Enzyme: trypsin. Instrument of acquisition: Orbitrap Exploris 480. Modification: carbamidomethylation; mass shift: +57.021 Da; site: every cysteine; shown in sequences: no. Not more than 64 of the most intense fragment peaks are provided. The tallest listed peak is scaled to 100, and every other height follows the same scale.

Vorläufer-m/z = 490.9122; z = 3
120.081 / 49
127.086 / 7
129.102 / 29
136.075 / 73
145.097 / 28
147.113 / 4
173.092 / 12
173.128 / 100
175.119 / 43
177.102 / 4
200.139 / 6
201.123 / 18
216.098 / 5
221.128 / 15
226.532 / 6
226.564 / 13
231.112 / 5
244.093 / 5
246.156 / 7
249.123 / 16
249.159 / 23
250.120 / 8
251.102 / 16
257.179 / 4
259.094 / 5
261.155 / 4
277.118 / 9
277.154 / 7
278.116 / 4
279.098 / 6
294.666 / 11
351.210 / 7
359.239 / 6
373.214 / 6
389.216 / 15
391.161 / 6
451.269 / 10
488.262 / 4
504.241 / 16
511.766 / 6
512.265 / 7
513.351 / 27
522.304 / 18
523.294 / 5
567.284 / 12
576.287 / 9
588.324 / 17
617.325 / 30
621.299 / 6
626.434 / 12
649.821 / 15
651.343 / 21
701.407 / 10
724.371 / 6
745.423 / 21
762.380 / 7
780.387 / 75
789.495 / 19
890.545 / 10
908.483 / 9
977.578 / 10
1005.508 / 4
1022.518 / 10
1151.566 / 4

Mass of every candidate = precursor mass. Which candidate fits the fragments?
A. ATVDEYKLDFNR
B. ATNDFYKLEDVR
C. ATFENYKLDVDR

It's C: ATFENYKLDVDR. Matching the b and y ions to the spectrum gives 3 for A, 4 for B and 13 for C.

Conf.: 0.99
Fragment ions: 120.081 = immonium F, 136.075 = immonium Y, 145.097 = a(2), 173.092 = b(2), 175.119 = y(1), 373.214 = y(6) 2+, 389.216 = y(3), 391.161 = int(FEN), 504.241 = y(4), 511.766 = y(8) 2+, 512.265 = y(8) 2+ M+1, 567.284 = y(9)-H2O 2+, 576.287 = y(9) 2+, 617.325 = y(5), 649.821 = y(10) 2+, 745.423 = y(6), 908.483 = y(7), 1005.508 = y(8)-NH3, 1022.518 = y(8), 1151.566 = y(9)